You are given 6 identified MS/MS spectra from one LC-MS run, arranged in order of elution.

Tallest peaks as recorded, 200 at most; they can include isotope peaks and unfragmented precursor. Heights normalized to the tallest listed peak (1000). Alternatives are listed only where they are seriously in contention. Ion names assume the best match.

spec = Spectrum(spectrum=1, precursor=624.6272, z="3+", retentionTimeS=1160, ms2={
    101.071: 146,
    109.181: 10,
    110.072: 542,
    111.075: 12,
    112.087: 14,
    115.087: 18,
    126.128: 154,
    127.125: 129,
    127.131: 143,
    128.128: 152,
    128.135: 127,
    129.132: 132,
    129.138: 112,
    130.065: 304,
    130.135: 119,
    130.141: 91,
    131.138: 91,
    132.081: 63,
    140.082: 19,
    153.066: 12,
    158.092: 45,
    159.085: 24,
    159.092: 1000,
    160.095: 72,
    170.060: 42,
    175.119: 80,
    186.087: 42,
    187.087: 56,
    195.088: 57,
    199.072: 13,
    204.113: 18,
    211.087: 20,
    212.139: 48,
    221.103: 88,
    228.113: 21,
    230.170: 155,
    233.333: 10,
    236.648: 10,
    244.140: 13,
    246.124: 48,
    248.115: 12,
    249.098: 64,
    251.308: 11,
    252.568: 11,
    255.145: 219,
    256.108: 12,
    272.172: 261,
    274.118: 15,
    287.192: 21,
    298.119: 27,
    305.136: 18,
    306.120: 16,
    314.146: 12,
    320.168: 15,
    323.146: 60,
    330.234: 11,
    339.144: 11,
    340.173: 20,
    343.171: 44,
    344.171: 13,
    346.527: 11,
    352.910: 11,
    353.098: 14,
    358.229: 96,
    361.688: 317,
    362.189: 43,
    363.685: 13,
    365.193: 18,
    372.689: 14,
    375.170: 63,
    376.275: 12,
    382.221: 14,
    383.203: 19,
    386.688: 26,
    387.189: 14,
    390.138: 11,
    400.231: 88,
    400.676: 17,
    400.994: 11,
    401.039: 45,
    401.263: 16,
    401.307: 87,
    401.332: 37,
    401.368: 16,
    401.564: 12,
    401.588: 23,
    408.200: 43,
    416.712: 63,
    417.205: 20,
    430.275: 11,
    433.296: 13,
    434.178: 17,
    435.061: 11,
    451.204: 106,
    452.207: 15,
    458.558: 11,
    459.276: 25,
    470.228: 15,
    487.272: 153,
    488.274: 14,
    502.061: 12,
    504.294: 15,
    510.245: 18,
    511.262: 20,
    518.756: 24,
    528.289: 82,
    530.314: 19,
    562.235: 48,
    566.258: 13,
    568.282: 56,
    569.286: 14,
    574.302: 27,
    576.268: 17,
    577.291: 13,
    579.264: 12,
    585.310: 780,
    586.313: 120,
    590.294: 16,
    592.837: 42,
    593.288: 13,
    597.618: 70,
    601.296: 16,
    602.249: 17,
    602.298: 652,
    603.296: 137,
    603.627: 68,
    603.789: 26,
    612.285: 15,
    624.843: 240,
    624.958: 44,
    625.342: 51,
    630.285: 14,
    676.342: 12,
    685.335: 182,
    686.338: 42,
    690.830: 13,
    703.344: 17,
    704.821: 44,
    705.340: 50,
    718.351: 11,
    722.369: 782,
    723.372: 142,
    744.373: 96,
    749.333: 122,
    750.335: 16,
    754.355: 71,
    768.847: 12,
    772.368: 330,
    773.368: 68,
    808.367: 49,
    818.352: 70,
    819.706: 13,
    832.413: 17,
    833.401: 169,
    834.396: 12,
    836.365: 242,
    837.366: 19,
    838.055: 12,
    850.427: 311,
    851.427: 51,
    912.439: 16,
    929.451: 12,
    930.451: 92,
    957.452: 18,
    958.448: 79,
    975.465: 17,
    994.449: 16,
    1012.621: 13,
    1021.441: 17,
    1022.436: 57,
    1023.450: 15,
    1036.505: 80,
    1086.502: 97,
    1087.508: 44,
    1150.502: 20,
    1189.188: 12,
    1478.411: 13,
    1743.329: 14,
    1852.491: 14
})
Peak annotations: y1 at 175.119; y2 at 272.172; y3 at 400.231; y4 at 528.289; y5 at 585.310; y6 at 722.369; y6(2+) at 361.688; y7 at 850.427; y8 at 1036.505; y8(2+) at 518.756; b1 at 287.192; b2 at 358.229; b3 at 487.272; b4 at 602.298; b5 at 749.333; b6 at 836.365; b7 at 1022.436; b8 at 1150.502; y1-NH3 at 158.092; y2-NH3 at 255.145; y3-H2O at 382.221; y3-NH3 at 383.203; y4-NH3 at 511.262; y5-NH3 at 568.282; y6-NH3 at 705.340; y7-NH3 at 833.401; y7-NH3(2+) at 417.205; y8-NH3(2+) at 510.245; b5-CH4SO at 685.335; b6-CH4SO at 772.368; b6-H2O at 818.352; b7-CH4SO at 958.448; b8-CH4SO at 1086.502; a2 at 330.234; a3 at 459.276; a4 at 574.302; a6 at 808.367; a7 at 994.449; precursor-CH4SO(3+) at 603.296; int. GQ at 186.087; int. HG at 195.088; int. SW-CO at 246.124; int. SW-H2O at 256.108; int. SW at 274.118; int. GQQ at 314.146; int. QHG at 323.146; int. QHGQ at 451.204; int. WQH at 452.207; immonium Q at 101.071; immonium H at 110.072; immonium R-NH3 at 112.087; immonium W at 159.092; cleaved tag at 230.170; reporter ion at 126.128; reporter ion at 127.125; reporter ion at 127.131; reporter ion at 128.128; reporter ion at 128.135; reporter ion at 129.132; reporter ion at 129.138; reporter ion at 130.135; reporter ion at 130.141; reporter ion at 131.138; immonium H M+1 at 111.075; immonium W M+1 at 160.095; y6(2+) M+1 at 362.189; b3 M+1 at 488.274; y5-NH3 M+1 at 569.286; y5 M+1 at 586.313; precursor-CH4SO(3+) M+1 at 603.627; b5-CH4SO M+1 at 686.338; y6 M+1 at 723.372; b5 M+1 at 750.335; b6-CH4SO M+1 at 773.368; b6 M+1 at 837.366; y7 M+1 at 851.427; b8-CH4SO M+1 at 1087.508
Best match: (tmt)-GAEDM(ox)SWQHGQQPR, very high
PTMs: a TMT 6/10/11-plex tag on the N-terminus and oxidation on M5 | Calculated mass: 1870.8583 Da | Share of listed intensity explained: 77% | Bond coverage: 13 of 13

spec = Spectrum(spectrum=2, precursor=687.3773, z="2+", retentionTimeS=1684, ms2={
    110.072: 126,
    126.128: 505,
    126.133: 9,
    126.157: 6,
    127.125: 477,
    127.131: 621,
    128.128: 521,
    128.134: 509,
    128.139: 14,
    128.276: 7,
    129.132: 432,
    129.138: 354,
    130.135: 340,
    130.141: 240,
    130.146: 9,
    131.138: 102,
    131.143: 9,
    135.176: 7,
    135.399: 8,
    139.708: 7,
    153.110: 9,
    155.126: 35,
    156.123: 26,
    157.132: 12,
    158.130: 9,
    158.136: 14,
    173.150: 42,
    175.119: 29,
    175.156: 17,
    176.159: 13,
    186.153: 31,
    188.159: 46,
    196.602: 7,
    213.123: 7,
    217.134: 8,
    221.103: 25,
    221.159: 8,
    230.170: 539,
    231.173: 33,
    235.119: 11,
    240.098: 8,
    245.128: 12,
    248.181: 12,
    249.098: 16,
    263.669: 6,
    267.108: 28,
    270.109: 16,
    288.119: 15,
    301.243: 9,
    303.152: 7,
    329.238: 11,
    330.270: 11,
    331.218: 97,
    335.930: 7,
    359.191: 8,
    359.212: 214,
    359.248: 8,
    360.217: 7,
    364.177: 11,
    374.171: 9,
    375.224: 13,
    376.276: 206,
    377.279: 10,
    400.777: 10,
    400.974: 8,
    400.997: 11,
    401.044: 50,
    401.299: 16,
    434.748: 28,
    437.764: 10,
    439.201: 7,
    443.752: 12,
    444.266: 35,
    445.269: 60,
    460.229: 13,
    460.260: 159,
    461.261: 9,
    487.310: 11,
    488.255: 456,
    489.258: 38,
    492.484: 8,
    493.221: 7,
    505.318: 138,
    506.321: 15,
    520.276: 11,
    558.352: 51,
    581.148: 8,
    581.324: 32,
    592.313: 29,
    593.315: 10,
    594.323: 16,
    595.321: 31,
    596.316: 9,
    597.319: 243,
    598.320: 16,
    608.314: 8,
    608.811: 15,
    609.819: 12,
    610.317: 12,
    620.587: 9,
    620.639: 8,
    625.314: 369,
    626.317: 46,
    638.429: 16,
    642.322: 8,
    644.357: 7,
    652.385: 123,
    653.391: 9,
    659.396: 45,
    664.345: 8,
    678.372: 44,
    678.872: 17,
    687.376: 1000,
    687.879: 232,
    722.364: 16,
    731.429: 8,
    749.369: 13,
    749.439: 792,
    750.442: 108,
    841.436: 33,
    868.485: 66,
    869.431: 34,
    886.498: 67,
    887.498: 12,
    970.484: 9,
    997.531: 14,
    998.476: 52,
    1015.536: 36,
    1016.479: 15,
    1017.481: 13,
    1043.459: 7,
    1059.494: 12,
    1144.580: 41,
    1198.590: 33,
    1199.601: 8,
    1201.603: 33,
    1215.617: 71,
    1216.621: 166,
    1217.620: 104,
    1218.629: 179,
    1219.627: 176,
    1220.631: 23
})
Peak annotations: y1 at 376.276; y2 at 505.318; y3 at 652.385; y4 at 749.439; y4(2+) at 375.224; y5 at 886.498; y5(2+) at 443.752; y6 at 1015.536; b1 at 359.212; b2 at 488.255; b3 at 625.314; b4 at 722.364; b5 at 869.431; b6 at 998.476; y1-NH3 at 359.248; y2-H2O at 487.310; y4-H2O at 731.429; y5-H2O at 868.485; y5-H2O(2+) at 434.748; y6-H2O at 997.531; a1 at 331.218; a2 at 460.260; a3 at 597.319; a5 at 841.436; a6 at 970.484; precursor-H2O(2+) at 678.372; precursor(2+) at 687.376; int. PF-CO at 217.134; int. HP at 235.119; int. PF at 245.128; int. EH-H2O at 249.098; int. EH at 267.108; int. PFE at 374.171; immonium H at 110.072; cleaved tag at 230.170; reporter ion at 126.128; reporter ion at 126.133; reporter ion at 127.125; reporter ion at 127.131; reporter ion at 128.128; reporter ion at 128.134; reporter ion at 128.139; reporter ion at 129.132; reporter ion at 129.138; reporter ion at 130.135; reporter ion at 130.141; reporter ion at 130.146; reporter ion at 131.138; reporter ion at 131.143; cleaved tag M+1 at 231.173; b1 M+1 at 360.217; y1 M+1 at 377.279; a2 M+1 at 461.261; b2 M+1 at 489.258; y2 M+1 at 506.321; a3 M+1 at 598.320; b3 M+1 at 626.317; y3 M+1 at 653.391; precursor-H2O(2+) M+1 at 678.872; precursor(2+) M+1 at 687.879; y4 M+1 at 750.442; y5 M+1 at 887.498
Best match: (tmt)-EEHPFEK(tmt), very high
PTMs: a TMT 6/10/11-plex tag on the N-terminus and a TMT 6/10/11-plex tag on K7 | Calculated mass: 1372.7393 Da | Share of listed intensity explained: 83% | Bond coverage: 6 of 6 | Organism: Rattus norvegicus

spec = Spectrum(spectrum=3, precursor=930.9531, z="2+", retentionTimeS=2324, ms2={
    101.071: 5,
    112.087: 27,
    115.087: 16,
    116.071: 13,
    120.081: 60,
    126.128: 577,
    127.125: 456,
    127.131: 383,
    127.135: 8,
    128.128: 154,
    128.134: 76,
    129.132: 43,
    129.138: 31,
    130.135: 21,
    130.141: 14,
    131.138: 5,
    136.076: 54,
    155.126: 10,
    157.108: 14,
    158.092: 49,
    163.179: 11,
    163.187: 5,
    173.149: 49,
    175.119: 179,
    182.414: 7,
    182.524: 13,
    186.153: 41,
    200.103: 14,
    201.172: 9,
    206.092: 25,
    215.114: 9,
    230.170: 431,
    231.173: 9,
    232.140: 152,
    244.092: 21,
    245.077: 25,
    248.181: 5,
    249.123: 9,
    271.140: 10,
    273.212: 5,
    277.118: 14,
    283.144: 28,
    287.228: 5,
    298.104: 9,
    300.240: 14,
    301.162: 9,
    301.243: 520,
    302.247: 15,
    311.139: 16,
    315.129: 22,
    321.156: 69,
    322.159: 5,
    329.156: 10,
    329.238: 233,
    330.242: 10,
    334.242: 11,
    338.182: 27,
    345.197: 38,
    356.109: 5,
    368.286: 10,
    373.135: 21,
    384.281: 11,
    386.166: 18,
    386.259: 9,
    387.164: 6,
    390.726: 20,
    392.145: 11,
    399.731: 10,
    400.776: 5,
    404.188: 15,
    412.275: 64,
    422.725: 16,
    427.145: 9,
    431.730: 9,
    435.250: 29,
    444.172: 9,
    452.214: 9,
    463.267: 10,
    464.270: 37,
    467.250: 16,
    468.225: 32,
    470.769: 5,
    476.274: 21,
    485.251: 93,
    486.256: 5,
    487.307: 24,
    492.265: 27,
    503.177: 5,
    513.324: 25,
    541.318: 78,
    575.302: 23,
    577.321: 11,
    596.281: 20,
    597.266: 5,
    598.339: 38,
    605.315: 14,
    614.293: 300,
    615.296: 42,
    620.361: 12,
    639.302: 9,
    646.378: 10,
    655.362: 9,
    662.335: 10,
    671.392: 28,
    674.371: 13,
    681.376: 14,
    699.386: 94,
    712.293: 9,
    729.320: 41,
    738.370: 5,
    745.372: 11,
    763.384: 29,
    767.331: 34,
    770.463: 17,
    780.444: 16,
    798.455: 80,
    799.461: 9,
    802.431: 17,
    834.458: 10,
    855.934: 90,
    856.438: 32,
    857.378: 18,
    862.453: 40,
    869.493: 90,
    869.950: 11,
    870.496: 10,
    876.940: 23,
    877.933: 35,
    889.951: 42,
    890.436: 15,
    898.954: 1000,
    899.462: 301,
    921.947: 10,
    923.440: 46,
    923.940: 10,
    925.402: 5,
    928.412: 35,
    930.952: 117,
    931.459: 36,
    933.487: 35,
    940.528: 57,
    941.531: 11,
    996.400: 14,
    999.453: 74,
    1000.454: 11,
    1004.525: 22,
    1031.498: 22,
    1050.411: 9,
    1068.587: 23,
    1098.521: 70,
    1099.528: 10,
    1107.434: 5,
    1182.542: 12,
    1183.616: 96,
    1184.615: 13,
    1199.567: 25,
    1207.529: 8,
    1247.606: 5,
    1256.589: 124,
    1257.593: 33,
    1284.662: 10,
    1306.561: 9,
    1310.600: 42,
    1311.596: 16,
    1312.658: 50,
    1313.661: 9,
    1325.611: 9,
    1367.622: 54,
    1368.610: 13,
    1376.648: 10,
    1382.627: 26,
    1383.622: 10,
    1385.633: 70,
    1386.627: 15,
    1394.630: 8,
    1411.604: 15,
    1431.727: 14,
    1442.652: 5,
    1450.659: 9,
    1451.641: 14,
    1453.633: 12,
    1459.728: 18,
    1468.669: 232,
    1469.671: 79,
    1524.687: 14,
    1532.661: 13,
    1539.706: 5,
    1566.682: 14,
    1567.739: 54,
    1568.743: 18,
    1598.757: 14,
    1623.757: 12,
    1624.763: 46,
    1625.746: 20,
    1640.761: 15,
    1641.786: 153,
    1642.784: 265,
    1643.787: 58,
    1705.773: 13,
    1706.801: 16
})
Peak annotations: y1 at 175.119; y2 at 338.182; y3 at 485.251; y4 at 614.293; y5 at 729.320; y6 at 857.378; y7 at 928.412; y8 at 999.453; y9 at 1098.521; y10 at 1199.567; y11 at 1256.589; y12 at 1385.633; y13 at 1532.661; b1 at 329.238; b2 at 476.274; b3 at 605.315; b4 at 662.335; b5 at 763.384; b6 at 862.453; b7 at 933.487; b8 at 1004.525; b10 at 1247.606; b11 at 1376.648; y1-H2O at 157.108; y1-NH3 at 158.092; y2-NH3 at 321.156; y3-NH3 at 468.225; y4-H2O at 596.281; y4-NH3 at 597.266; y5-NH3 at 712.293; y10-NH3 at 1182.542; y12-H2O at 1367.622; y13-CH4SO at 1468.669; b2-CH4SO at 412.275; b3-CH4SO at 541.318; b4-CH4SO at 598.339; b5-CH4SO at 699.386; b5-H2O at 745.372; b6-CH4SO at 798.455; b7-CH4SO at 869.493; b8-CH4SO at 940.528; b9-CH4SO at 1068.587; b10-CH4SO at 1183.616; b11-CH4SO at 1312.658; b12-CH4SO at 1459.728; a1 at 301.243; a3 at 577.321; a6 at 834.458; precursor-CH4SO(2+) at 898.954; precursor-H2O(2+) at 921.947; precursor(2+) at 930.952; int. AAQ at 271.140; int. AQD at 315.129; int. QDE at 373.135; int. AAQD at 386.166; int. DEF at 392.145; int. AQDE at 444.172; immonium Q at 101.071; immonium R-NH3 at 112.087; immonium F at 120.081; immonium Y at 136.076; cleaved tag at 230.170; reporter ion at 126.128; reporter ion at 127.125; reporter ion at 127.131; reporter ion at 127.135; reporter ion at 128.128; reporter ion at 128.134; reporter ion at 129.132; reporter ion at 129.138; reporter ion at 130.135; reporter ion at 130.141; reporter ion at 131.138; cleaved tag M+1 at 231.173; a1 M+1 at 302.247; y2-NH3 M+1 at 322.159; b1 M+1 at 330.242; y3 M+1 at 486.256; y4 M+1 at 615.296; b6-CH4SO M+1 at 799.461; b7-CH4SO M+1 at 870.496; precursor-CH4SO(2+) M+1 at 899.462; precursor(2+) M+1 at 931.459; b8-CH4SO M+1 at 941.531; y8 M+1 at 1000.454; y9 M+1 at 1099.528; b10-CH4SO M+1 at 1184.615; y11 M+1 at 1257.593; b11-CH4SO M+1 at 1313.661; y12 M+1 at 1386.627; y13-CH4SO M+1 at 1469.671
Best match: (tmt)-VM(ox)EGTVAAQDEFYR, very high
PTMs: a TMT 6/10/11-plex tag on the N-terminus and oxidation on M2 | Calculated mass: 1859.8927 Da | Share of listed intensity explained: 75% | Bond coverage: 13 of 13 | Organism: Rattus norvegicus

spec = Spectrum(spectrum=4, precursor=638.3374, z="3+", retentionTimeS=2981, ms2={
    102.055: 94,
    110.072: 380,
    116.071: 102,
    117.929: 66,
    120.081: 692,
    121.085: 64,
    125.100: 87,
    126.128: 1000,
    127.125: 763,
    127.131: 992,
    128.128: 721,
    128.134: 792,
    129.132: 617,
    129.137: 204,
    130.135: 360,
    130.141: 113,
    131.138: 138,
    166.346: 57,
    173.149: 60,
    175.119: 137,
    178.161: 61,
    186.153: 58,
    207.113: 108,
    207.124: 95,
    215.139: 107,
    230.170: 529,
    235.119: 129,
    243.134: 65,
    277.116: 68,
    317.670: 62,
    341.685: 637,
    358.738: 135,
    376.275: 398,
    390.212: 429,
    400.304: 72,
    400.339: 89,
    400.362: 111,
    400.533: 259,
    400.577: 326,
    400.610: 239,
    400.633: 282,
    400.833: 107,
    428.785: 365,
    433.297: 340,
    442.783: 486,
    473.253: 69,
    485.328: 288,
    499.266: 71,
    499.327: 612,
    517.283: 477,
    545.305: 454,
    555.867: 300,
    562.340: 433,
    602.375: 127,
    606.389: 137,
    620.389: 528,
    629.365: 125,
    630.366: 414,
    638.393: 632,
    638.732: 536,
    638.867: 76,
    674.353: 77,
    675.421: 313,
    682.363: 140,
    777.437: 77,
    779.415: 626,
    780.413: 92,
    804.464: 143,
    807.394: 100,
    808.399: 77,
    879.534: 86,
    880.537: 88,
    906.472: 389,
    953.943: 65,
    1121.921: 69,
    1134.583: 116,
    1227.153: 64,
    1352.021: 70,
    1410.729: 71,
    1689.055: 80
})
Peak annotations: y1 at 175.119; y4 at 545.305; y5 at 682.363; y5(2+) at 341.685; y6 at 779.415; y6(2+) at 390.212; b3 at 517.283; b4 at 630.366; b5 at 777.437; b6 at 906.472; b8 at 1134.583; b3-H2O at 499.266; a4 at 602.375; immonium E at 102.055; immonium H at 110.072; immonium F at 120.081; cleaved tag at 230.170; reporter ion at 126.128; reporter ion at 127.125; reporter ion at 127.131; reporter ion at 128.128; reporter ion at 128.134; reporter ion at 129.132; reporter ion at 129.137; reporter ion at 130.135; reporter ion at 130.141; reporter ion at 131.138; immonium F M+1 at 121.085; y6 M+1 at 780.413
Best match: (tmt)-GETIFEIDPHLQER, very high
PTMs: a TMT 6/10/11-plex tag on the N-terminus | Calculated mass: 1911.9893 Da | Share of listed intensity explained: 55% | Bond coverage: 8 of 13 | Organism: Rattus norvegicus

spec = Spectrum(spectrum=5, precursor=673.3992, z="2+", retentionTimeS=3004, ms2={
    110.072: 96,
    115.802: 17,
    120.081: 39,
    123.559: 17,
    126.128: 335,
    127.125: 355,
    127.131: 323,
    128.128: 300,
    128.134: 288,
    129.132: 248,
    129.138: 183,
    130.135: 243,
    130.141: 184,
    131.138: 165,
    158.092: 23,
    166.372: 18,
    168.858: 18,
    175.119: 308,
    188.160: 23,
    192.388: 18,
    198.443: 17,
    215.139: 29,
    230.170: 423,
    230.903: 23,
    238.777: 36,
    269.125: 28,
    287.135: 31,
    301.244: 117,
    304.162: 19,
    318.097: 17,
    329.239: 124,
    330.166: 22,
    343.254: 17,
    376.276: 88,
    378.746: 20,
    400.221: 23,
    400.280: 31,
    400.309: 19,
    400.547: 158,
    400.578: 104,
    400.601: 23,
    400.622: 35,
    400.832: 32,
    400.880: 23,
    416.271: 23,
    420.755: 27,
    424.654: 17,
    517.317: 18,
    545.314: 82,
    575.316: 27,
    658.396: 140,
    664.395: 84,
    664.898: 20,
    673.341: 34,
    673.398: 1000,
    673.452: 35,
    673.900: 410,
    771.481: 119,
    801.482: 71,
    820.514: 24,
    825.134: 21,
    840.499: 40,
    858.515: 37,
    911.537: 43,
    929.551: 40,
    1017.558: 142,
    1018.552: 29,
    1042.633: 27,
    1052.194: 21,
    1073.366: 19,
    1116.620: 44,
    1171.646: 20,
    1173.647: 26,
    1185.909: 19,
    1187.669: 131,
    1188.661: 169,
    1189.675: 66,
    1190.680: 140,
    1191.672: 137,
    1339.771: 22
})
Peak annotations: y1 at 175.119; y2 at 304.162; y5 at 575.316; y7 at 801.482; y9 at 1017.558; b1 at 329.239; b2 at 416.271; b3 at 545.314; b4 at 658.396; b5 at 771.481; b6 at 858.515; b7 at 929.551; b8 at 1042.633; y1-NH3 at 158.092; y2-NH3 at 287.135; y3-NH3 at 400.221; b6-H2O at 840.499; b7-H2O at 911.537; a1 at 301.244; a3 at 517.317; precursor-H2O(2+) at 664.395; precursor(2+) at 673.398; int. SEI at 330.166; cleaved tag at 230.170; reporter ion at 126.128; reporter ion at 127.125; reporter ion at 127.131; reporter ion at 128.128; reporter ion at 128.134; reporter ion at 129.132; reporter ion at 129.138; reporter ion at 130.135; reporter ion at 130.141; reporter ion at 131.138; precursor-H2O(2+) M+1 at 664.898; precursor(2+) M+1 at 673.900
Best match: (tmt)-VSEILSALER, very high
PTMs: a TMT 6/10/11-plex tag on the N-terminus | Calculated mass: 1344.7816 Da | Share of listed intensity explained: 76% | Bond coverage: 9 of 9

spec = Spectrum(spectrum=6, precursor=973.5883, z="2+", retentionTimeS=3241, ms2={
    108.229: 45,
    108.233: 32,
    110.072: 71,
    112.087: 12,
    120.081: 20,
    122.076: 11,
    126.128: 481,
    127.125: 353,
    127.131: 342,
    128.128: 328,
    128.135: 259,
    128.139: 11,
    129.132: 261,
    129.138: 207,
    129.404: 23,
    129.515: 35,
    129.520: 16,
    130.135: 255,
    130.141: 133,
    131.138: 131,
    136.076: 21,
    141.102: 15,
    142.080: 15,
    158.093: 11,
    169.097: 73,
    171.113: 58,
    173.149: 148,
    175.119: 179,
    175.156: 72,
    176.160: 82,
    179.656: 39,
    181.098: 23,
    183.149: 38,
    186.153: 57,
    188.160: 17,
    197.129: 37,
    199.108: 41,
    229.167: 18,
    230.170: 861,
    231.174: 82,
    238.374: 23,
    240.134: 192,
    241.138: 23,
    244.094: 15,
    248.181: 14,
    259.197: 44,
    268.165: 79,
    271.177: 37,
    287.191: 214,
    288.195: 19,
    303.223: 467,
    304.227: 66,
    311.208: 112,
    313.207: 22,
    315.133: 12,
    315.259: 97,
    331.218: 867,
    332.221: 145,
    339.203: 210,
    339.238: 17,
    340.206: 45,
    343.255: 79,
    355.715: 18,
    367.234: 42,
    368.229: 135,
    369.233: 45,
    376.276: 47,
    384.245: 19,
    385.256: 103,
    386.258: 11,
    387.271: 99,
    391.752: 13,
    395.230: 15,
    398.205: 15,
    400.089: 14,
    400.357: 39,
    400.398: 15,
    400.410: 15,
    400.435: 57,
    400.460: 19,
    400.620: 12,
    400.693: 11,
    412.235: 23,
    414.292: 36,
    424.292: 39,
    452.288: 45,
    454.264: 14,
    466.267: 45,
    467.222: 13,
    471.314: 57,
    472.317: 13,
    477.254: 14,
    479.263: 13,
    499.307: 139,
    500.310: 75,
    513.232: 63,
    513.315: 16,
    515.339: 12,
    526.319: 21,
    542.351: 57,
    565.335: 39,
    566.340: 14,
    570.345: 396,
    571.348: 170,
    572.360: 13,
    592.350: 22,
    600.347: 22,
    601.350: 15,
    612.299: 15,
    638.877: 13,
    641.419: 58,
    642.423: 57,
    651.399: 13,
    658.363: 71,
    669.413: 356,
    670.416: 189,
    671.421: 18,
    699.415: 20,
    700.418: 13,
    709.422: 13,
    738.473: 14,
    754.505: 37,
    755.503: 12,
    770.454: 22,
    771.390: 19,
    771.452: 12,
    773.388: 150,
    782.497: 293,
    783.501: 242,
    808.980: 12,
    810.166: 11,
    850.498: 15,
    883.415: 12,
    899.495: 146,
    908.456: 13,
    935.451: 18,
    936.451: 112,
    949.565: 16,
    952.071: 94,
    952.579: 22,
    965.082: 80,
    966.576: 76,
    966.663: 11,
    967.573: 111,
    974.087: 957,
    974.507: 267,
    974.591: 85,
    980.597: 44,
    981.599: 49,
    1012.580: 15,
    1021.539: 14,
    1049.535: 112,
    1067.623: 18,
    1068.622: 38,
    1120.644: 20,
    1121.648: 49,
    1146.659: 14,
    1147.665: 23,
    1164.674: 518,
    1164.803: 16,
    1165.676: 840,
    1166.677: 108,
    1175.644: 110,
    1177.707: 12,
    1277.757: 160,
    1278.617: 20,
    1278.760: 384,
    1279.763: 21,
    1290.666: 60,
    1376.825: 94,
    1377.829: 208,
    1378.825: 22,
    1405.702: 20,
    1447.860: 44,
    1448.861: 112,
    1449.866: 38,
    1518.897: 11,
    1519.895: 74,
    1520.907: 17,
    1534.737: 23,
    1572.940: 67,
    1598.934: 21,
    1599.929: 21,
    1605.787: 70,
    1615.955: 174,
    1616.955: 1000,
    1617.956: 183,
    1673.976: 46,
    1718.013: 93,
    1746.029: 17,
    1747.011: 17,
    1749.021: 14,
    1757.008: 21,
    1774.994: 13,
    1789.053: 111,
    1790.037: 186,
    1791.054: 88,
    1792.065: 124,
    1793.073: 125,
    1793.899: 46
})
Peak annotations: y1 at 175.119; y3 at 385.256; y4 at 513.315; y5 at 600.347; y6 at 699.415; y7 at 770.454; y9 at 966.576; y10 at 1067.623; y11 at 1164.674; y12 at 1277.757; y13 at 1376.825; y14 at 1447.860; y15 at 1518.897; y16 at 1615.955; b1 at 331.218; b3 at 499.307; b4 at 570.345; b5 at 669.413; b6 at 782.497; b8 at 980.597; y1-NH3 at 158.093; y2-NH3 at 271.177; y3-NH3 at 368.229; y11-H2O at 1146.659; y16-NH3 at 1598.934; b5-H2O at 651.399; a1 at 303.223; a3 at 471.314; a4 at 542.351; a5 at 641.419; a6 at 754.505; int. PAA at 240.134; int. PVA at 268.165; int. QPI at 339.203; int. PVAV at 367.234; int. PTPV at 395.230; int. PAAVL at 452.288; int. PVAVS at 454.264; int. PTPVA at 466.267; int. PTPVAV at 565.335; immonium R-NH3 at 112.087; cleaved tag at 230.170; reporter ion at 126.128; reporter ion at 127.125; reporter ion at 127.131; reporter ion at 128.128; reporter ion at 128.135; reporter ion at 128.139; reporter ion at 129.132; reporter ion at 129.138; reporter ion at 130.135; reporter ion at 130.141; reporter ion at 131.138; cleaved tag M+1 at 231.174; int. PAA M+1 at 241.138; a1 M+1 at 304.227; b1 M+1 at 332.221; int. QPI M+1 at 340.206; y3-NH3 M+1 at 369.233; y3 M+1 at 386.258; a3 M+1 at 472.317; b3 M+1 at 500.310; int. PTPVAV M+1 at 566.340; b4 M+1 at 571.348; y5 M+1 at 601.350; b5 M+1 at 670.416; b5 M+2 at 671.421; y6 M+1 at 700.418; a6 M+1 at 755.503; y7 M+1 at 771.452; b6 M+1 at 783.501; b8 M+1 at 981.599; y16-NH3 M+1 at 1599.929
Best match: (tmt)-TPAAVLPTPVAVSQPIR, very high
PTMs: a TMT 6/10/11-plex tag on the N-terminus | Calculated mass: 1945.1563 Da | Share of listed intensity explained: 52% | Bond coverage: 14 of 16

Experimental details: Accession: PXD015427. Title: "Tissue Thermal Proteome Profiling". Species of origin: Rattus norvegicus. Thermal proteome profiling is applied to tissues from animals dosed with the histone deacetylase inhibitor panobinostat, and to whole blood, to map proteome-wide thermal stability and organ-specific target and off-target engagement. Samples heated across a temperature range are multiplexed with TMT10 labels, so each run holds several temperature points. Digestion enzyme: trypsin. Instrument: Q Exactive; fragmentation: HCD.